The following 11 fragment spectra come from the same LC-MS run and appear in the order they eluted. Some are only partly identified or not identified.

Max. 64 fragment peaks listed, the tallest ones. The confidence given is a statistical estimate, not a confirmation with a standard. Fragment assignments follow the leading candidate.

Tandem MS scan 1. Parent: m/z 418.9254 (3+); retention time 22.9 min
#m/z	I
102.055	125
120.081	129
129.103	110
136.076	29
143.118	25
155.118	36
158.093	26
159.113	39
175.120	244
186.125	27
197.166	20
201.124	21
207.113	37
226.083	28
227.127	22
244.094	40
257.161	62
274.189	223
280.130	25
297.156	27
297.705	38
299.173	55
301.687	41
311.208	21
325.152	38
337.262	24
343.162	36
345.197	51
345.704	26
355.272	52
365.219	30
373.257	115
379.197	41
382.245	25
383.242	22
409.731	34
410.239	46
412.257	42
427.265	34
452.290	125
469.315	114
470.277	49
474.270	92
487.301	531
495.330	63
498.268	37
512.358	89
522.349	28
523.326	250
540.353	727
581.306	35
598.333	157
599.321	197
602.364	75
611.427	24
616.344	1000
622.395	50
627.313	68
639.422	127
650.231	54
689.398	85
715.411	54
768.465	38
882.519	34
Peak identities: 102.06 (imm E) | 158.09 (y1-NH3) | 175.12 (y1) | 226.08 (internal EN-H2O) | 244.09 (internal EN) | 257.16 (y2-NH3) | 274.19 (y2) | 299.17 (internal INA) | 311.21 (b6-H2O^2) | 325.15 (internal VEN-H2O) | 337.26 (b3-H2O) | 343.16 (internal VEN) | 355.27 (b3) | 373.26 (y3) | 412.26 (internal LINA) | 452.29 (b4-NH3) | 469.32 (b4) | 470.28 (y4-NH3) | 487.30 (y4) | 512.36 (a5) | 523.33 (b5-NH3) | 540.35 (b5) | 598.33 (y5-H2O) | 599.32 (y5-NH3) | 611.43 (a6) | 616.34 (y5) | 622.40 (b6-NH3) | 639.42 (b6) | 715.41 (y6) | 768.47 (b7)
Proposed peptides:
  KLINAVENVVR (confidence 0.99)
Mods: none
Molecular formula: C55H99N17O16
Share of listed intensity explained: 76%
From protein: phosphoenolpyruvate--glycerone phosphotransferase (DVU_0979, Q72DF0)

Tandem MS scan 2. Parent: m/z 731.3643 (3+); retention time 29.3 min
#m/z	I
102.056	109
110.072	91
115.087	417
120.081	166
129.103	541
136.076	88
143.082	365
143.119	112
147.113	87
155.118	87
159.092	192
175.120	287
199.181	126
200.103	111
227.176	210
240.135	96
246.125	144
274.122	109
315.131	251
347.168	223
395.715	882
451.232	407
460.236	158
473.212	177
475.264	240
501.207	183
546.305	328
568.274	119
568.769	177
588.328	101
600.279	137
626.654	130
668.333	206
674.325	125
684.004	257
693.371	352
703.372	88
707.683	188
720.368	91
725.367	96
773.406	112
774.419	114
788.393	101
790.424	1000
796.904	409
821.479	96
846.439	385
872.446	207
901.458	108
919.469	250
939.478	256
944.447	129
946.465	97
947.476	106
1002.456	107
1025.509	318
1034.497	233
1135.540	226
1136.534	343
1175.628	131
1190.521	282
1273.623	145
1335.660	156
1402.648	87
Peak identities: 102.06 (imm E) | 115.09 (a2) | 120.08 (imm F) | 143.08 (b2) | 159.09 (imm W) | 175.12 (y1) | 200.10 (b3) | 315.13 (b4) | 347.17 (y3) | 395.72 (y7^2) | 451.23 (y8-H2O^2) | 460.24 (y8^2) | 475.26 (y4) | 501.21 (b5) | 546.31 (y5) | 568.27 (y10^2) | 600.28 (b6) | 668.33 (y12^2) | 684.00 (y18^3) | 693.37 (y6) | 707.68 (y19^3) | 773.41 (y7-NH3) | 788.39 (y14-NH3^2) | 790.42 (y7) | 796.90 (y14^2) | 846.44 (y15^2) | 901.46 (y8-H2O) | 919.47 (y8) | 939.48 (y16^2) | 944.45 (b9) | 1025.51 (y18^2) | 1034.50 (y9) | 1135.54 (y10) | 1273.62 (b12) | 1335.66 (y12) | 1402.65 (b13)
Proposed peptides:
  AAGDWVEKSLTDEPFAKGDR (confidence 0.99)
Mods: none
Molecular formula: C96H146N26O33
Share of listed intensity explained: 70%
From protein: phosphoenolpyruvate--glycerone phosphotransferase (DVU_0979, Q72DF0)

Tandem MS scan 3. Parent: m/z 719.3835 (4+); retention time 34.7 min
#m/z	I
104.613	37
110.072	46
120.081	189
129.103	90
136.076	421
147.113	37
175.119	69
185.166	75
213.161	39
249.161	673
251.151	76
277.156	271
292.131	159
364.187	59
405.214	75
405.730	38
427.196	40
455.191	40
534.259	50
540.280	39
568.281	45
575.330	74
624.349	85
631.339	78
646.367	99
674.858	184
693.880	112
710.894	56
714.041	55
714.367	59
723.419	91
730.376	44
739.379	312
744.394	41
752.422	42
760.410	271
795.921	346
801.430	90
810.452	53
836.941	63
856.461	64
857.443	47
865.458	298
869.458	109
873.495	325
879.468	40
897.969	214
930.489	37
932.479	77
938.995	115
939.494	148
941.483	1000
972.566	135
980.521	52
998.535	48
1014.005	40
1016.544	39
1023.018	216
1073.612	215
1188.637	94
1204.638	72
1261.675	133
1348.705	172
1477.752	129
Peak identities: 120.08 (imm F) | 175.12 (y1) | 405.73 (b8^2) | 624.35 (b6) | 693.88 (y11^2) | 723.42 (b7) | 801.43 (y13^2) | 810.45 (b8) | 836.94 (y14^2) | 856.46 (y15-H2O^2) | 857.44 (b17^2) | 865.46 (y15^2) | 879.47 (b9-H2O) | 930.49 (y16-NH3^2) | 939.00 (y16^2) | 939.49 (y16^2 isotope) | 980.52 (b10-H2O) | 998.54 (b10)
Proposed peptides:
  RPELAGVSSTFGANTPQLFVELDRNR (confidence 0.90)
Mods: none
Molecular formula: C125H200N38O40
Share of listed intensity explained: 19%
From protein: Multidrug resistance protein, putative (DVU_0061, Q72G02)

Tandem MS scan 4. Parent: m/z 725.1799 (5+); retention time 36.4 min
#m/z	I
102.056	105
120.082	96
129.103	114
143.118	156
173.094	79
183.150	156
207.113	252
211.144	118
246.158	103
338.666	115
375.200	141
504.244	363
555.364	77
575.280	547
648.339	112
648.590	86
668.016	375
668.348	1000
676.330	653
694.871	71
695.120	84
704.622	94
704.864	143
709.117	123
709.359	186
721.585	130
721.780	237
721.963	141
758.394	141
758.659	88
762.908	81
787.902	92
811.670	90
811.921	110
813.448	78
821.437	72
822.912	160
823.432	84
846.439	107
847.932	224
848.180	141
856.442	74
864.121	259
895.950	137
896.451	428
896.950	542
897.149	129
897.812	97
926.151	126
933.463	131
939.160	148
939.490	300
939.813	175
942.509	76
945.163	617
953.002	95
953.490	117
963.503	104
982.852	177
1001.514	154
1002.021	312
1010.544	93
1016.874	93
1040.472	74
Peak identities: 102.06 (imm E) | 246.16 (y2) | 338.67 (y6^2) | 375.20 (y3) | 504.24 (y4) | 555.36 (b5) | 575.28 (y5) | 676.33 (y6) | 721.59 (precursor-H2O^5) | 721.78 (precursor-NH3^5) | 813.45 (b7) | 846.44 (y8) | 856.44 (y23^3) | 864.12 (b22^3) | 897.15 (b23^3) | 926.15 (b24^3) | 933.46 (y9) | 942.51 (b8) | 945.16 (b25^3) | 963.50 (b17^2) | 982.85 (b26^3)
Proposed peptides:
  RLATLEEELEGKIAEQDHRLEEVSGLTAEEAR (confidence 0.90)
Mods: none
Molecular formula: C152H253N45O57
Share of listed intensity explained: 37%
From protein: Ribonuclease Y (rny, Q728D2)

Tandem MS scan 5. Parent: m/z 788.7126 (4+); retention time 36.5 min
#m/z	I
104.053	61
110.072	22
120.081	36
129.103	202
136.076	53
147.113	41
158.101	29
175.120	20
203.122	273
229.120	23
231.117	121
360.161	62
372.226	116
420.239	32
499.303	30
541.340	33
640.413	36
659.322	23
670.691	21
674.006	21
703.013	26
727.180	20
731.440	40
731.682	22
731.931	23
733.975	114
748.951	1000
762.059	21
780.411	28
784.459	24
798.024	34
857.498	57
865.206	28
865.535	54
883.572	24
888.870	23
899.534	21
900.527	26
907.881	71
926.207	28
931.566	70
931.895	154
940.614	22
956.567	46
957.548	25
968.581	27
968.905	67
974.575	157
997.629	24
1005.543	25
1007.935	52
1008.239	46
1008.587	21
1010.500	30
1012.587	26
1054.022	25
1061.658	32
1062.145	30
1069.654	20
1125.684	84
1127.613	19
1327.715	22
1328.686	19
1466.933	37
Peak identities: 104.05 (imm M) | 129.10 (y1-H2O) | 147.11 (y1) | 203.12 (a2) | 231.12 (b2) | 360.16 (b3) | 670.69 (b20^3) | 733.98 (y14^2) | 784.46 (precursor-NH3^4) | 798.02 (y15^2) | 865.21 (y24^3) | 865.54 (y24^3 isotope) | 888.87 (y25^3) | 907.88 (y26^3) | 926.21 (b27^3) | 931.57 (y27^3) | 931.90 (y27^3 isotope) | 974.58 (y28^3) | 1005.54 (b20^2) | 1061.66 (y20^2) | 1125.68 (y21^2) | 1466.93 (y14)
Proposed peptides:
  MVEAGALETKEIDAVKPGLGLVEKLALTKK (confidence 0.90)
Mods: none
Molecular formula: C141H247N35O43S
Share of listed intensity explained: 43%
From protein: Coenzyme F420 hydrogenase subunit beta (fruB, Q6LXG6)

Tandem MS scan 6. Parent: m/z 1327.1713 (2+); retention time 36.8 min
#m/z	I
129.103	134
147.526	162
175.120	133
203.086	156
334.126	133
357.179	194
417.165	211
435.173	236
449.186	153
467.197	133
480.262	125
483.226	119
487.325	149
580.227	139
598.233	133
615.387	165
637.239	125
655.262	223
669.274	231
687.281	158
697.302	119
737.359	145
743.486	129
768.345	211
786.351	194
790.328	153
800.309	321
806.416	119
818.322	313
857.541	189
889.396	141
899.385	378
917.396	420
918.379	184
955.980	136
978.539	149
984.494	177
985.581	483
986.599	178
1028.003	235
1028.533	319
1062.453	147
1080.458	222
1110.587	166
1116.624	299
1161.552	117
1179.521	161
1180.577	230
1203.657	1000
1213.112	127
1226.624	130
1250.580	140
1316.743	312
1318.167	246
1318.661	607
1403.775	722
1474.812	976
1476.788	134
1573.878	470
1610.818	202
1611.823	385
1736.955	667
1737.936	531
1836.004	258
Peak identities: 129.10 (y1-H2O) | 203.09 (b2) | 334.13 (b3) | 417.17 (b4-H2O) | 435.17 (b4) | 467.20 (internal AMTY) | 483.23 (internal YGYV) | 487.33 (y4) | 580.23 (b5-H2O) | 598.23 (b5) | 615.39 (y5) | 655.26 (b6) | 743.49 (y6) | 790.33 (a7) | 800.31 (b7-H2O) | 818.32 (b7) | 889.40 (a8) | 899.39 (b8-H2O) | 917.40 (b8) | 985.58 (y9) | 1062.45 (b9-H2O) | 1080.46 (b9) | 1116.62 (y10) | 1179.52 (b10) | 1203.66 (y11) | 1250.58 (b11) | 1316.74 (y12) | 1318.17 (precursor-H2O^2) | 1318.66 (precursor-NH3^2) | 1403.78 (y13) | 1474.81 (y14) | 1573.88 (y15) | 1736.96 (y16) | 1836.00 (y17)
Proposed peptides:
  MAMTYGYVYVASISMGANKQQVLK (confidence 0.99)
Mods: none
Molecular formula: C118H189N29O34S3
Share of listed intensity explained: 65%
From protein: Pyruvate:ferredoxin oxidoreductase (poR, Q726T1)

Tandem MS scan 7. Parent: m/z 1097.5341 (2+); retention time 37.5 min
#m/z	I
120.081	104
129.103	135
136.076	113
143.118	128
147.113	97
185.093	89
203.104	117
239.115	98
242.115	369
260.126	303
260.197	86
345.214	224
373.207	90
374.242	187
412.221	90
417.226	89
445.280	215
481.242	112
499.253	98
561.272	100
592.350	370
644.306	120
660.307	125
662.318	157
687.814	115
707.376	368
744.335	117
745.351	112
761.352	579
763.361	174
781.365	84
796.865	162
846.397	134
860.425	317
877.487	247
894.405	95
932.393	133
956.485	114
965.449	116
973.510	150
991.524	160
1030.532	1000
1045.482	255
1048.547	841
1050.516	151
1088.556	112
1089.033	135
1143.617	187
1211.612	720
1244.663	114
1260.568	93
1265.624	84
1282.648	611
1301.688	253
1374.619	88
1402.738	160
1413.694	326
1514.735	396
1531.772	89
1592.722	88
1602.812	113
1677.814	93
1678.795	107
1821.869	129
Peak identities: 120.08 (imm F) | 129.10 (y1-H2O) | 136.08 (imm Y) | 147.11 (y1) | 185.09 (b2-H2O) | 203.10 (b2) | 242.12 (b3-H2O) | 260.13 (b3) | 260.20 (y2) | 345.21 (a4) | 373.21 (b4) | 374.24 (y3) | 412.22 (b5-H2O) | 445.28 (y4) | 499.25 (b6-H2O) | 592.35 (y5) | 662.32 (b7-H2O) | 707.38 (y6) | 763.36 (b8-H2O) | 781.37 (b8) | 877.49 (y8) | 894.41 (b9-H2O) | 965.45 (b10-H2O) | 973.51 (y9-H2O) | 991.52 (y9) | 1030.53 (y10-H2O) | 1048.55 (y10) | 1089.03 (precursor-NH3^2) | 1211.61 (y11) | 1265.62 (y12-NH3) | 1282.65 (y12) | 1374.62 (b14) | 1413.69 (y13) | 1514.74 (y14) | 1677.81 (y15) | 1821.87 (y17)
Proposed peptides:
  TTGIGSYTMAYGNGIDFANLK (confidence 0.99)
Mods: none
Molecular formula: C97H148N24O32S
Share of listed intensity explained: 67%
From protein: Uncharacterized protein (DVU_1880, Q72AW0)

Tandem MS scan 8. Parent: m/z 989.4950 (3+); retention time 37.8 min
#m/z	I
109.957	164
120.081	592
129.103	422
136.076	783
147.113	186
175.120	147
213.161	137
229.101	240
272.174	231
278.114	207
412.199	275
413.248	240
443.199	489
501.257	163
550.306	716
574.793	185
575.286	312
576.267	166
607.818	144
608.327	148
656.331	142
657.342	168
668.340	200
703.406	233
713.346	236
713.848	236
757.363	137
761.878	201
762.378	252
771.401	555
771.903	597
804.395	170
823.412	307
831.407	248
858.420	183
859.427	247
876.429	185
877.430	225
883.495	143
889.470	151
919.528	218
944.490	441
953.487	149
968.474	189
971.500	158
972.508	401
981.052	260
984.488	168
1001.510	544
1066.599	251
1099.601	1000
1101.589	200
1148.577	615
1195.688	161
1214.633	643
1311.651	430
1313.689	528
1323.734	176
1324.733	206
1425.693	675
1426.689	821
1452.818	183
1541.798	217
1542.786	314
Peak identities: 120.08 (imm F) | 129.10 (y1-H2O) | 136.08 (imm Y) | 147.11 (y1) | 229.10 (internal PM) | 278.11 (internal YN) | 443.20 (internal PMVD) | 501.26 (b9^2) | 550.31 (y10^2) | 574.79 (b10^2) | 607.82 (y11^2) | 656.33 (b11^2) | 668.34 (b6) | 703.41 (y6) | 713.35 (b12^2) | 713.85 (b12^2 isotope) | 761.88 (b13^2) | 762.38 (b13^2 isotope) | 771.40 (y14^2) | 771.90 (y14^2 isotope) | 831.41 (b7) | 944.49 (b8) | 984.49 (b9-NH3) | 1001.51 (b9) | 1099.60 (y10) | 1148.58 (b10) | 1214.63 (y11) | 1311.65 (b11) | 1313.69 (y12) | 1425.69 (b12) | 1426.69 (b12 isotope) | 1541.80 (y14)
Proposed peptides:
  DGRPLEYIGFYNPMVDPAEVKIDAEK (confidence 0.99)
Mods: none
Molecular formula: C134H204N32O42S
Share of listed intensity explained: 67%
From protein: Small ribosomal subunit protein bS16 (rpsP, P62229)

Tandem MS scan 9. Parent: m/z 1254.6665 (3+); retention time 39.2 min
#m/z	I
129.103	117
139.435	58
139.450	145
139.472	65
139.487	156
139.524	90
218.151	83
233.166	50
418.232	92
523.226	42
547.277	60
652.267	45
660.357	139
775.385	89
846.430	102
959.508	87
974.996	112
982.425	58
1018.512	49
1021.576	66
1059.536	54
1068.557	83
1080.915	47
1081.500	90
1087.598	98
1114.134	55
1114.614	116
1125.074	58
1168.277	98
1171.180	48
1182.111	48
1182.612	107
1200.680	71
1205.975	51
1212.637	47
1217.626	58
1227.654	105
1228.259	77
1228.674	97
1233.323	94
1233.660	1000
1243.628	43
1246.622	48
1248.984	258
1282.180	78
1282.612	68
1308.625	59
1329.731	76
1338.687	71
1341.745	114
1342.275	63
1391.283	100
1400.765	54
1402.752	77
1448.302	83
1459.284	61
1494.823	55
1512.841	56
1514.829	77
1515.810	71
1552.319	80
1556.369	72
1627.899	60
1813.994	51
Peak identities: 129.10 (y1-H2O) | 218.15 (y2) | 233.17 (a2) | 418.23 (y4) | 523.23 (b4) | 547.28 (y5) | 652.27 (b5) | 660.36 (y6) | 775.39 (y7) | 846.43 (y8) | 959.51 (y9) | 975.00 (b17^2) | 982.43 (b8) | 1018.51 (b18^2) | 1059.54 (b19-NH3^2) | 1081.50 (b9) | 1087.60 (y10) | 1114.13 (y21^2) | 1200.68 (y11) | 1233.32 (precursor-CH4SO^3) | 1248.98 (precursor-NH3^3) | 1308.63 (b11) | 1329.73 (y12) | 1400.77 (y13) | 1448.30 (y27^2) | 1514.83 (y14) | 1627.90 (y15) | 1813.99 (y17)
Proposed peptides:
  FLM[+15.9949]DESKDVNINIGEKVSVLNAEIKLADIEAEAK (confidence 0.99)
Mods: oxidation on M3
Molecular formula: C164H273N41O57S
Share of listed intensity explained: 39%
From protein: S-layer protein (slp, Q6M088)

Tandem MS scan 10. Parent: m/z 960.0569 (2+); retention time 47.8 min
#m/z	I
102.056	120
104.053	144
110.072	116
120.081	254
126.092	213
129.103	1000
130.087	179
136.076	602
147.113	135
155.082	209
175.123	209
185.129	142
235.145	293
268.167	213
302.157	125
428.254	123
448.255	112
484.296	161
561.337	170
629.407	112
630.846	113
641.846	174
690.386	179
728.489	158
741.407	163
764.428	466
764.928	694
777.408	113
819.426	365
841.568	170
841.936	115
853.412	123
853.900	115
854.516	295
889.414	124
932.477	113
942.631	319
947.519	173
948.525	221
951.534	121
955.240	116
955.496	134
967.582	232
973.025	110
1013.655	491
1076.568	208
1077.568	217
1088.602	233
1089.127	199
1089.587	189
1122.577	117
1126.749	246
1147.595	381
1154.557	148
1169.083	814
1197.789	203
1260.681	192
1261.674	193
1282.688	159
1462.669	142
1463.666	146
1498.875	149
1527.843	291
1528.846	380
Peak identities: none made
Proposed peptides: unidentified
A peptide near this m/z would explain some peaks: TTGNDLEERMESVKDALESSIPGIIAEKEEISSVR/4 at m/z 959.00, with 448.26 (y4) | 561.34 (y5) | 819.43 (y7) | 947.52 (y8) | 1147.60 (y10) | 1260.68 (y11) | 1527.84 (y14)

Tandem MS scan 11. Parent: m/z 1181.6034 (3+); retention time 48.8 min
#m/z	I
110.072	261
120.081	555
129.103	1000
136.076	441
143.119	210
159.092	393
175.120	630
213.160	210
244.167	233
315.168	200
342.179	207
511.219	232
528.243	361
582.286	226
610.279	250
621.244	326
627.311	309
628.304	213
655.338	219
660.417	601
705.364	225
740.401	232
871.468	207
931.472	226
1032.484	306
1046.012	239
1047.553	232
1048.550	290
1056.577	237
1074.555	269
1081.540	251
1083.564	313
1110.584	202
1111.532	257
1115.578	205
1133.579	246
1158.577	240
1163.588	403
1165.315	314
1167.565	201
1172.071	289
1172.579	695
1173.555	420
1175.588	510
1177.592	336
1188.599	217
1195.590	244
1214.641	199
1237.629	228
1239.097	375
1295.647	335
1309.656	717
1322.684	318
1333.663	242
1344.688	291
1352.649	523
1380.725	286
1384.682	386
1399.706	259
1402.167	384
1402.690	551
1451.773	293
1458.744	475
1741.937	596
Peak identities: 110.07 (imm H) | 120.08 (imm F) | 143.12 (a2) | 159.09 (imm W) | 175.12 (y1) | 315.17 (internal NIS) | 342.18 (internal GANV) | 511.22 (b6-NH3) | 528.24 (b6) | 610.28 (b7-NH3) | 627.31 (b7) | 655.34 (y11^2) | 705.36 (y6) | 740.40 (b8) | 1083.56 (y9) | 1175.59 (precursor-H2O^3) | 1195.59 (y21^2) | 1239.10 (y22^2) | 1295.65 (y23^2) | 1309.66 (y11) | 1352.65 (y24^2) | 1380.73 (y12) | 1402.17 (y25^2) | 1458.74 (y26^2)
Proposed peptides:
  VADGANVLVNISNDAWFGFTAAPEQHIQLSAMR (confidence 0.90)
Mods: none
Molecular formula: C157H240N44O48S
Share of listed intensity explained: 40%
From protein: Apolipoprotein N-acyltransferase (cutE, Q72AY0)

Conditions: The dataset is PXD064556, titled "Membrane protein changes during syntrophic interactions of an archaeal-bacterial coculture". Species listed for the study: Nitratidesulfovibrio vulgaris str. Hildenborough and Methanococcus maripaludis S2. Recorded for this sample: material: whole cells; medium: CCMA medium, anaerobic, 37 °C; time: stationary phase. Protease for the digest: trypsin. Precursors were fragmented using HCD; instrument: Orbitrap Exploris 480.